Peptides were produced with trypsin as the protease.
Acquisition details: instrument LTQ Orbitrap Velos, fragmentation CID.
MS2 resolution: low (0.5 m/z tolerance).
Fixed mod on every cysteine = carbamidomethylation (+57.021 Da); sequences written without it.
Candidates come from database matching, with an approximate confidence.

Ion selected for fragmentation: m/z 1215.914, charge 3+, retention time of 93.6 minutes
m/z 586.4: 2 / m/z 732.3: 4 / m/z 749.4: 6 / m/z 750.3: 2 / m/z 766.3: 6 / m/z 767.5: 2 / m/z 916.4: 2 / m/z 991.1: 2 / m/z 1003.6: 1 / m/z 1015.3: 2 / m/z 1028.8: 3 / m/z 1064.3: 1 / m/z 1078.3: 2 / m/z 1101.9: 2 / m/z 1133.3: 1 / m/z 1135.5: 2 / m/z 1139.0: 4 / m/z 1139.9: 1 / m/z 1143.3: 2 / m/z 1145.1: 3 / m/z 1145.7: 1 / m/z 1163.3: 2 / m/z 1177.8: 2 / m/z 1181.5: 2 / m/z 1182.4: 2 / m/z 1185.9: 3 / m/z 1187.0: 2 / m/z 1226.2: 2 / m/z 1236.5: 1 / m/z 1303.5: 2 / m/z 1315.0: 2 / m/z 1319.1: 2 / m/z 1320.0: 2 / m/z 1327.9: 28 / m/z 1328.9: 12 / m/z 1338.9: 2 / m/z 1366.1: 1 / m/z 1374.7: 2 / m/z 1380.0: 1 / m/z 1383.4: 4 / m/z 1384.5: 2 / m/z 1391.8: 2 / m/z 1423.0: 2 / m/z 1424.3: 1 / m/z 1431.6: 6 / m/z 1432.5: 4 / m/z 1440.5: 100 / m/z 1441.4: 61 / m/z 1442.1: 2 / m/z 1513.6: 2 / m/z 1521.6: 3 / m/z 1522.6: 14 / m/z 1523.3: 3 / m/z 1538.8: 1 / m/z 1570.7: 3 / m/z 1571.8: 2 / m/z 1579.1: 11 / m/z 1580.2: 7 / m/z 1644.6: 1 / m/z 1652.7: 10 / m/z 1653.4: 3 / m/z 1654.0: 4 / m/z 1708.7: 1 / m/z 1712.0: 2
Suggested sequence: NVQFN(deam)YPQPSVTDVTQN(deam)SFHNYFGGSEIVVAGK (confidence 10%); or NVQFNYPQPSVTDVTQN(deam)SFHNYFGGSEIVVAGK as its M+1 isotope (confidence 10%); or NVQFNYPQPSVTDVTQN(deam)SFHN(deam)YFGGSEIVVAGK (confidence 10%); or NVQFN(deam)YPQPSVTDVTQNSFHN(deam)YFGGSEIVVAGK (confidence 5%); or something else (confidence 65%)
Observed mass: 3644.720 Da
Peak labels, assuming the first: 916.4 y10, 1028.8 y19^2+, 1078.3 y20^2+, 1185.9 y22^2+, 1327.9 y25^2+, 1440.5 y27^2+, 1579.1 y29^2+, 1652.7 y30^2+, 749.4 b6-18, 1522.6 b27-17^2+